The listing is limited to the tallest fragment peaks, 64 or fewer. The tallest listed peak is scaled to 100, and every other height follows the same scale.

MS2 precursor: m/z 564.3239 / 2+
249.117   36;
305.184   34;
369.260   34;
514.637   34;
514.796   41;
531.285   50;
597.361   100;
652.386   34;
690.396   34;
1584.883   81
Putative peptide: VIRLDPETGK (0.90)
Modified residues: none
Calculated mass: 1126.6346 Da
Error: -1.2 ppm
Bond coverage: 4 of 9
Protein match: Regucalcin (Rgn, Q64374)
Location: 224-233
Precursor neutral mass: 1126.633 Da
Peak assignments: 305.184 is y(3), 369.260 is b(3), 514.796 is y(9)++, 531.285 is y(5), 597.361 is b(5)

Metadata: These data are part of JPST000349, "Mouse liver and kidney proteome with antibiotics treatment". The specimen is from Mus musculus. Liver and kidney membrane fractions (crude and plasma membrane), digested and analysed on a TripleTOF 5600 in information-dependent acquisition mode. Experimental condition: material: liver. Enzymatic digestion was performed using trypsin. Instrument of acquisition: TripleTOF 5600.